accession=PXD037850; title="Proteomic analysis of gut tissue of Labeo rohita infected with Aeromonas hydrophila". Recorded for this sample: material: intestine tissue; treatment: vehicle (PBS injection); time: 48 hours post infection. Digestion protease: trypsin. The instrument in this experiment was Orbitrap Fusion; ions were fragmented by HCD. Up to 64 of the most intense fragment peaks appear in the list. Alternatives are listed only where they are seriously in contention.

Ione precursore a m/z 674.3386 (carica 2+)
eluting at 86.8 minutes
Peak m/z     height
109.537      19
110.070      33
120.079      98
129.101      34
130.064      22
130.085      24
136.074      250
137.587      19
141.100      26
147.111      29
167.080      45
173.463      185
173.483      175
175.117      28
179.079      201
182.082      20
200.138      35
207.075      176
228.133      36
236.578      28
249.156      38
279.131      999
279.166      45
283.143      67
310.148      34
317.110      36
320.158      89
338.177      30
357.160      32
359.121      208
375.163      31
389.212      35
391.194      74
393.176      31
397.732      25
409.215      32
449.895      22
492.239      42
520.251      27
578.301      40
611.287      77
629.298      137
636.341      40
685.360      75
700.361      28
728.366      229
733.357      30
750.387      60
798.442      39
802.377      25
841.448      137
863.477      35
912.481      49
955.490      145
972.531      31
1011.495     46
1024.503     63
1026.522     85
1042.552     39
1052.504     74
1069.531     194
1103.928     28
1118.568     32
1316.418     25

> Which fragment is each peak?
182.082 = y1 +Y, 279.131 = y2 +P, 393.176 = y3 +N, 207.075 = b1 +(carb)-Y, 320.158 = b2 +I, 391.194 = b3 +A, 492.239 = b4 +T, 629.298 = b5 +H, 728.366 = b6 +V, 841.448 = b7 +L, 955.490 = b8 +N, 1069.531 = b9 +N, 375.163 = y3-H2O, 611.287 = b5-H2O, 1052.504 = b9-NH3, 179.079 = a1, 200.138 = internal-LN-CO, 228.133 = internal-LN, 310.148 = internal-ATH, 338.177 = internal-THV, 409.215 = internal-ATHV, 110.070 = immonium H, 136.074 = immonium Y

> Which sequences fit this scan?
{"(carb)-YIATHVLNNPY": "probable"}

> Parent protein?
Type-1 angiotensin II receptor (ROHU_029782, A0A498LWH2), residues 689 to 699; it is shared, with other genes numbering 1.